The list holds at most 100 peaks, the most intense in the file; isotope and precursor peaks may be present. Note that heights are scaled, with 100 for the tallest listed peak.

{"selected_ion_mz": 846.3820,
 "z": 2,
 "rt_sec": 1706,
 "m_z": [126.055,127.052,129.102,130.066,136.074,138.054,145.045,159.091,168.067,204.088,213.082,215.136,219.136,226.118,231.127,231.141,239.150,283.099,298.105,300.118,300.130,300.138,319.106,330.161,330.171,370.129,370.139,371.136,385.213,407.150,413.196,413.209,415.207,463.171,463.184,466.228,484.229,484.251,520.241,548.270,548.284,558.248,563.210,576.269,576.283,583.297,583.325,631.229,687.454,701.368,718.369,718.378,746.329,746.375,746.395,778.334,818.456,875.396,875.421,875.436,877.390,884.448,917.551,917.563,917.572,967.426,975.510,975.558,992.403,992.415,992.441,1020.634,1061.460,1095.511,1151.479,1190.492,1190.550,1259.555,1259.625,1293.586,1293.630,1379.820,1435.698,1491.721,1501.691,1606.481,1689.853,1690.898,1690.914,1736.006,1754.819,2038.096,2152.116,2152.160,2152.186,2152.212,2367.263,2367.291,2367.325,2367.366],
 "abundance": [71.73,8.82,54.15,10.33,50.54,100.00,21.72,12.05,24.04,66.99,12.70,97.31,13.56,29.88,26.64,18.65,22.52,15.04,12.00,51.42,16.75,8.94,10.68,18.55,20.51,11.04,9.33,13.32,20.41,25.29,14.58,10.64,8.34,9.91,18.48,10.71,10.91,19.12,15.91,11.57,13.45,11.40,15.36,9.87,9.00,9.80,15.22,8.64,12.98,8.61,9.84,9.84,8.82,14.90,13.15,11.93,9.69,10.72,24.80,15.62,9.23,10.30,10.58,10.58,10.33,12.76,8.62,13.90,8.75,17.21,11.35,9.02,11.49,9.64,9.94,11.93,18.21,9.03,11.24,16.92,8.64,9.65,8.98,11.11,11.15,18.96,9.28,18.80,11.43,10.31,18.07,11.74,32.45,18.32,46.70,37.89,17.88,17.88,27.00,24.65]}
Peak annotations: 136.074 [Imm-Y]; 159.091 [Imm-W]; 226.118 [y2-H2O]; 463.184 [b4]; 548.270 [a5]; 558.248 [b5-H2O]; 576.269 [b5]; 718.378 [a7]; 746.375 [b7]; 875.421 [b8]; 1190.550 [b10]; 1259.555 [b11-H2O]
Best hit: YPSDIAVEWESNGQP
Reliability: strong, 90%
Other possibilities: n/a
Molecular formula: C75H106N18O27
Theoretical neutral mass: 1690.7475 Da
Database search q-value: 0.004
Precursor neutral mass: 1690.749 Da
Order not shown by the fragments: Y1-D4, A6-V7, W9-E10, S11-P15

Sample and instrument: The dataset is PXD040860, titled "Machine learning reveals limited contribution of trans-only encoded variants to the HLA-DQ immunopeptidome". The sample comes from Homo sapiens. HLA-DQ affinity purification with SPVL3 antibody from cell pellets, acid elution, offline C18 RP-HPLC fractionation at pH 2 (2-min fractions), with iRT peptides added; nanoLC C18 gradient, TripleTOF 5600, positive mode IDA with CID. Conditions of this sample: run type: fraction series; strain: IHW09031; material: HLA-homozygous B lymphoblastoid cells; medium: RPMI with 15% fetal bovine serum and sodium pyruvate; extract: HLA-DQ-bound peptides (SPVL3 antibody affinity eluate); fraction: RP-HPLC fraction 24. Protease digestion: not performed. Analysis was carried out on TripleTOF 5600.